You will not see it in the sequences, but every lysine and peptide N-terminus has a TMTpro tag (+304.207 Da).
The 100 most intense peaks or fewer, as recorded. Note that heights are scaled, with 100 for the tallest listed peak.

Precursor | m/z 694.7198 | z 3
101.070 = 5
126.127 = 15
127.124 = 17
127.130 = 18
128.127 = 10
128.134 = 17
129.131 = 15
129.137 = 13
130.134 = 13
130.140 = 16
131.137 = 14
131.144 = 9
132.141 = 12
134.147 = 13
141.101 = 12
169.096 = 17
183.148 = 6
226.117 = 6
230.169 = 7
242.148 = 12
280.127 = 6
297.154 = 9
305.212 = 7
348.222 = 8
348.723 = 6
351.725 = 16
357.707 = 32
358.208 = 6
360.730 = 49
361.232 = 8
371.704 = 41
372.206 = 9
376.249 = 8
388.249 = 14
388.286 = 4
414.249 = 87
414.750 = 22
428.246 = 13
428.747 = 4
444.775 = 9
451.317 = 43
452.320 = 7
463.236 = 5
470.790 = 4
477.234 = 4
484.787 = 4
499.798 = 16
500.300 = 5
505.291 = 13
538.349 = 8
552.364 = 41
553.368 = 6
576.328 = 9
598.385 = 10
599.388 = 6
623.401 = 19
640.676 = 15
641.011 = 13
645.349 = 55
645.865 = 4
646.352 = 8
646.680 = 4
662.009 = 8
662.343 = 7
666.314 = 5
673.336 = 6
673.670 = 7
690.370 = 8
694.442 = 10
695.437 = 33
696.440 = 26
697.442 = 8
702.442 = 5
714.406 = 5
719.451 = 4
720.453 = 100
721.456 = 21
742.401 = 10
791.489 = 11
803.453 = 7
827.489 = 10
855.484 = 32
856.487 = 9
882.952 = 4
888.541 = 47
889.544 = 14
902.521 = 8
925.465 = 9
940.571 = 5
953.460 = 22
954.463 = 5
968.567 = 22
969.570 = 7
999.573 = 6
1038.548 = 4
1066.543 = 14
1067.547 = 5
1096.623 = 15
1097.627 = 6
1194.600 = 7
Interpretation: AEAS[Phospho]PIIQPAPATK (99%)
Modifications: phosphorylation on S4 | Elemental formula: C78[13C]14H155N18[15N]4O29P | Theoretical neutral mass: 2081.1419 Da | Intensity explained: 65% | Backbone bonds with an ion: 11 of 13 | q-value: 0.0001 | Order not fixed by the main ion series: S4-I6
Marked peaks:
mz,ion
101.07,immonium Q
126.13,tag reporter
127.12,tag reporter
127.13,tag reporter
128.13,tag reporter
128.13,tag reporter
129.13,tag reporter
129.14,tag reporter
130.13,tag reporter
130.14,tag reporter
131.14,tag reporter
131.14,tag reporter
132.14,tag reporter
134.15,tag reporter
141.10,int PA-CO
169.10,int PA
226.12,int QP
242.15,int IQ
297.15,int QPA
305.21,tag ion
351.73,y_4-H2O++
360.73,y_4++
361.23,y_4++ 13C
376.25,b_1
444.78,y_6++
451.32,y_1
452.32,y_1 13C
499.80,y_7-H2O++
500.30,y_7-H2O++ 13C
505.29,b_2
552.36,y_2
553.37,y_2 13C
576.33,b_3
623.40,y_3
645.35,b_4-H3PO4
646.35,b_4-H3PO4 13C
702.44,y_4-H2O
720.45,y_4
721.46,y_4 13C
742.40,b_5-H3PO4
791.49,y_5
855.48,b_6-H3PO4
856.49,b_6-H3PO4 13C
888.54,y_6
889.54,y_6 13C
925.47,a_6
953.46,b_6
954.46,b_6 13C
968.57,b_7-H3PO4
969.57,b_7-H3PO4 13C
999.57,y_7-NH3
1038.55,a_7
1066.54,b_7
1067.55,b_7 13C
1096.62,b_8-H3PO4
1097.63,b_8-H3PO4 13C
1194.60,b_8

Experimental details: Experimental condition: fraction: 7. The digest was prepared with trypsin. The fragments were produced by HCD.